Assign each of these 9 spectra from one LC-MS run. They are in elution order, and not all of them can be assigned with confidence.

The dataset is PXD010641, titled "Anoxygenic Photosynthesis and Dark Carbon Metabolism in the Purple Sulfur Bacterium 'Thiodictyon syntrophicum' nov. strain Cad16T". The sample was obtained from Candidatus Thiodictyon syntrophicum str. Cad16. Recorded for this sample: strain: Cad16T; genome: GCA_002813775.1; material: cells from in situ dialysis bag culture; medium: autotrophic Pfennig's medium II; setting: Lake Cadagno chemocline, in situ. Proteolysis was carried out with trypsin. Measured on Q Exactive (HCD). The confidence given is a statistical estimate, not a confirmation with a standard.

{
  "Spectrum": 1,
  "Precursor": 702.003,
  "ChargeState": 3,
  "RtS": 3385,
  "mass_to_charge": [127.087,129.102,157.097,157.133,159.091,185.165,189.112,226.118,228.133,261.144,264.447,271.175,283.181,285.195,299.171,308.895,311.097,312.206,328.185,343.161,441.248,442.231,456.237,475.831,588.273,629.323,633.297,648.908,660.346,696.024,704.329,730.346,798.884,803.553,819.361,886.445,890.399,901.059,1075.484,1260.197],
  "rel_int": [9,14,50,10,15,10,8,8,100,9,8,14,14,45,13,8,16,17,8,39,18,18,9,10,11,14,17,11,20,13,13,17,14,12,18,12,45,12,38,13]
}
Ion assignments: b3 228.133 | b2 157.097 | y9 890.399 | y12 1075.484 | y8 819.361 | y6 633.297 | imm. W 159.091 | a2 129.102 | a4 271.175 | y7 704.329 | b4 299.171 | b11 886.445 | internal-APG 226.118
Interpretation: GVAAPGAYGAAAAGGAADADGGAWK picked at isotope +1 [90%]
Modified residues: none; Chemical formula: C91H135N27O31; Bond coverage: 9 of 24; Order taken from the database: G1-V2, P5-A11, G14-A16, D20-K25

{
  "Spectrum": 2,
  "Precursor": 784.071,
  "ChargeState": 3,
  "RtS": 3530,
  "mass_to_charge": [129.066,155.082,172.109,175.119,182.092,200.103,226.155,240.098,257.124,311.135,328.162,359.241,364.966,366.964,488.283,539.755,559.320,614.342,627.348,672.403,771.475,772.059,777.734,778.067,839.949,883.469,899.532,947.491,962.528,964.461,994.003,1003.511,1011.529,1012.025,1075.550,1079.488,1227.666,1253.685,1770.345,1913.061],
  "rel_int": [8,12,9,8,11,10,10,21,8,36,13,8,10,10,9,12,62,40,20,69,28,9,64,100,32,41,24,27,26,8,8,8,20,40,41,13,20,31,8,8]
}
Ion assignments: p-NH3³⁺ 778.067 | y6 672.403 | p-H2O³⁺ 777.734 | y5 559.320 | y17²⁺ 883.469 | y20²⁺ 1075.550 | y19²⁺ iso1 1012.025 | b3-NH3 311.135 | y16²⁺ 839.949 | y12 1253.685 | y7 771.475 | y18²⁺ 947.491 | y8 899.532 | y12²⁺ 627.348 | y19²⁺ 1011.529 | b10-NH3 1079.488 | b3 328.162 | internal-GP 155.082 | b10-H2O²⁺ 539.755 | b2-H2O 182.092 | b2 200.103 | y4 488.283 | a2 172.109 | y1 175.119 | y3 359.241 | b9-NH3 964.461 | internal-QQ 257.124 | internal-GA 129.066
Interpretation: QAQQQSGPRDPGAEQVIAEALR picked at isotope +1 [99%]
Modified residues: none; Chemical formula: C97H161N33O35; Bond coverage: 13 of 21; Order taken from the database: Q1-A2, G7-D10, P11-E14, A20-L21

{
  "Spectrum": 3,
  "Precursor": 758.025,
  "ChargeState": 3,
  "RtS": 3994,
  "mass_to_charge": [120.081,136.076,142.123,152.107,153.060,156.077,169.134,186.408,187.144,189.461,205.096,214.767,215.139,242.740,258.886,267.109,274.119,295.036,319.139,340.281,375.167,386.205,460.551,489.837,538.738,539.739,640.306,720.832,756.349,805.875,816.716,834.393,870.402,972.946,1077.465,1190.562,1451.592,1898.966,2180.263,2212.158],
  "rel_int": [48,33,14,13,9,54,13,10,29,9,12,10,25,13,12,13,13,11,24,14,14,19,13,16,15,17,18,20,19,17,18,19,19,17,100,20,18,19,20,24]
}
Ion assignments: y10 1077.465 | y1 156.077 | imm. F 120.081 | imm. Y 136.076 | a2 187.144 | b2 215.139 | internal-NGF 319.139 | y13²⁺ 720.832 | y11 1190.562 | y14²⁺ 756.349 | y7 834.393 | y16²⁺ 870.402 | b4 386.205 | y5 640.306 | y15²⁺ 805.875 | y2-H2O 267.109 | internal-GF 205.096
Interpretation: LTNGFEVASYIGGEGHNLQEH [99%]
Modified residues: none; Chemical formula: C99H146N28O34; Bond coverage: 11 of 20; Order taken from the database: L1-T2, N3-G4, S9-Y10, G12-E14, G15-H16, N17-E20

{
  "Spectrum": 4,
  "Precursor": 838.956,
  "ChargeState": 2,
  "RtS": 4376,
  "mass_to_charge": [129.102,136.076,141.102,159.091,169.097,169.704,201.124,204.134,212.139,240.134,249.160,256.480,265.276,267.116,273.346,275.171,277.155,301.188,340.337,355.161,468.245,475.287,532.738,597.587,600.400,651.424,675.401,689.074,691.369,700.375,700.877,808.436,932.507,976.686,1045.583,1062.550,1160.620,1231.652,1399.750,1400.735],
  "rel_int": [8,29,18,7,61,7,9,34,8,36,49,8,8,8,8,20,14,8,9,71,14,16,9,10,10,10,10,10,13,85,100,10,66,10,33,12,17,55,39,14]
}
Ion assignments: y14²⁺ iso1 700.877 | y14²⁺ 700.375 | internal-PAAD 355.161 | y9 932.507 | internal-PA 169.097 | y12 1231.652 | a2 249.160 | y14 1399.750 | internal-PAA 240.134 | y2 204.134 | y10 1045.583 | imm. Y 136.076 | y3 275.171 | internal-PA-CO 141.102 | y11 1160.620 | y5 475.287 | internal-PAADI 468.245 | b2 277.155 | y14-H2O²⁺ 691.369 | internal-IS 201.124 | y1-H2O 129.102
Interpretation: LYPAADISEQISLAGK picked at isotope +1 [90%]
Modified residues: none; Chemical formula: C75H122N18O25; Bond coverage: 8 of 15; Order taken from the database: L1-Y2, P3-A4, S8-I11, S12-L13, G15-K16

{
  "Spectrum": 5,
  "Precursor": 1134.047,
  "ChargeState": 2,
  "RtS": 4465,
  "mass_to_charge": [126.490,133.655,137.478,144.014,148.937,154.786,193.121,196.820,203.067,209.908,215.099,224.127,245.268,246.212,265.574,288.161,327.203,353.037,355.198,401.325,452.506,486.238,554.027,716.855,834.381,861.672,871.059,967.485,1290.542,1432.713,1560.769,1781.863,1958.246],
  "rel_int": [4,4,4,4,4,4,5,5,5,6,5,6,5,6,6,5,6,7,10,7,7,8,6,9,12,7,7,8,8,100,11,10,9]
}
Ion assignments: y13 1432.713 | b8 834.381 | y14 1560.769 | internal-PSAV 355.198 | y13²⁺ 716.855 | b5 486.238
Interpretation: MPSAVGYQPTLASEMGTLQER picked at isotope +1 [60%]; anything else [40%]

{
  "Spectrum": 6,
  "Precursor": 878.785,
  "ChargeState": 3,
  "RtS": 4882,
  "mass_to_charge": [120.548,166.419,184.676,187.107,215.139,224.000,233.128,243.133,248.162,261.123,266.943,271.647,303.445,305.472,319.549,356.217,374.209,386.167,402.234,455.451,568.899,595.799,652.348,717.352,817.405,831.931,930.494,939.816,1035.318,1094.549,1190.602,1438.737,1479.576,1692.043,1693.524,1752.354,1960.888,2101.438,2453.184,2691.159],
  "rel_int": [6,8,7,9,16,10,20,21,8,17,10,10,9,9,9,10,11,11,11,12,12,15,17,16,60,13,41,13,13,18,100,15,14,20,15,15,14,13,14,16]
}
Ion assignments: y11 1190.602 | y8 817.405 | y9 930.494 | b2 243.133 | internal-PY-CO 233.128 | y12²⁺ 652.348 | internal-PY 261.123 | a2 215.139 | y11²⁺ 595.799 | y4 402.234 | internal-LPY 374.209 | b3 356.217
Interpretation: IELSTSQQTDINLPYITADQTGPK picked at isotope +1 [90%]
Modified residues: none; Chemical formula: C114H185N29O42; Bond coverage: 7 of 23; Order taken from the database: I1-E2, S4-N12, P14-Y15, T17-Q20, T21-K24

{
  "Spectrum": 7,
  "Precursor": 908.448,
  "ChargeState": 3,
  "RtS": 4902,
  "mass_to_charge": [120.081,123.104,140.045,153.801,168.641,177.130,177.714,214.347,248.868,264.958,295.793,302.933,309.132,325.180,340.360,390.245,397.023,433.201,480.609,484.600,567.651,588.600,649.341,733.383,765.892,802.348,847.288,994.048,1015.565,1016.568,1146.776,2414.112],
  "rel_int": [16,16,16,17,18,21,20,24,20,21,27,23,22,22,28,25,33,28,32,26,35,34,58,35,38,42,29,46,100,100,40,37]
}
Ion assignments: y11 iso1 1016.568 | y11 1015.565 | y7 649.341 | b7 802.348 | y7²⁺ 325.180 | imm. F 120.081
Interpretation: HGYVDVMIAGGAEM[Oxidation]ATSPVGLGGFAAAR picked at isotope +2 [55%]; anything else [45%]

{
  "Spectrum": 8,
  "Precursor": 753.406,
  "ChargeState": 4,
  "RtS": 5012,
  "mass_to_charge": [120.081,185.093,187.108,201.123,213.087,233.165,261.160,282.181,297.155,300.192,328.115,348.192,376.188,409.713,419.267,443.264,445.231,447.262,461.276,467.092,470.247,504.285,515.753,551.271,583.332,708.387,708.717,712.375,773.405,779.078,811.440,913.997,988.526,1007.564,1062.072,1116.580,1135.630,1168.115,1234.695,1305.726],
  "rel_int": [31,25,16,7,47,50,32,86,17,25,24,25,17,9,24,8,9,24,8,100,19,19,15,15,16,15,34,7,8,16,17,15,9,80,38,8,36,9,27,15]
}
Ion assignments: b3-H2O 282.181 | y9 1007.564 | internal-LF-CO 233.165 | internal-DP 213.087 | y21²⁺ 1062.072 | y11 1135.630 | y21³⁺ iso1 708.717 | internal-LF 261.160 | imm. F 120.081 | y12 1234.695 | internal-DP-CO 185.093 | b3 300.192 | internal-SLF 348.192 | b4 447.262 | internal-DPD 328.115 | a4 419.267 | y4 470.247 | y9²⁺ 504.285 | internal-PAQ 297.155 | internal-FID 376.188 | y7 811.440 | b2 187.108 | y23³⁺ 779.078 | y5 583.332 | y21³⁺ 708.387 | y18²⁺ 913.997 | y13 1305.726 | y23²⁺ 1168.115 | internal-SLFI 461.276 | internal-SL 201.123 | y6 712.375
Interpretation: VSLFIDPDPAQLEAAHAVGAPVVEIHTGR picked at isotope +1 [90%]
Modified residues: none; Chemical formula: C135H213N37O41; Bond coverage: 14 of 28; Order taken from the database: V1-S2, I5-D6, P7-D8, P9-Q11, L12-H16, G19-A20, P21-V22, H26-R29

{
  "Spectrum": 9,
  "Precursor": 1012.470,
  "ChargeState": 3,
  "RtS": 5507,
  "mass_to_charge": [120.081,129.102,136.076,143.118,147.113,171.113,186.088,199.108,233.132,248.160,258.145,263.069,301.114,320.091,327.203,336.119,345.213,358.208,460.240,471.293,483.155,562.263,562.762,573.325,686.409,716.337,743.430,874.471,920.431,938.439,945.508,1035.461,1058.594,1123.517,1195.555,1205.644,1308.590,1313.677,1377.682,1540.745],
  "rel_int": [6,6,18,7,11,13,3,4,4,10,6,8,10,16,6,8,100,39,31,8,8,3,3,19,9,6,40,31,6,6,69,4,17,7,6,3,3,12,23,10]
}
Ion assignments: y3 345.213 | y9 945.508 | y7 743.430 | y4 460.240 | y8 874.471 | y13 1377.682 | y5 573.325 | imm. Y 136.076 | y10 1058.594 | internal-GDM[Oxidation] 320.091 | b2 171.113 | y13-CH4SO 1313.677 | y1 147.113 | internal-NGE 301.114 | y2 248.160 | y14 1540.745 | y6 686.409 | internal-DM[Oxidation] 263.069 | internal-YGDM[Oxidation] 483.155 | internal-YGD 336.119 | b12 1123.517 | a2 143.118 | b8-H2O 716.337 | b10-H2O 920.431 | y3-H2O 327.203 | y1-H2O 129.102 | b3 258.145 | imm. F 120.081 | b10 938.439 | internal-PT 199.108 | b11-NH3 1035.461 | internal-NA 186.088 | b14 1308.590
Interpretation: VASGTGNFGFNAANGEYGDM[Oxidation]IAMGILDPTK picked at isotope +1 [95%]
Modified residues: oxidation on M20; Chemical formula: C131H200N34O45S2; Bond coverage: 17 of 29; Order taken from the database: V1-A2, G4-F10, N11-A12, A13-N14, G15-E16, G18-M20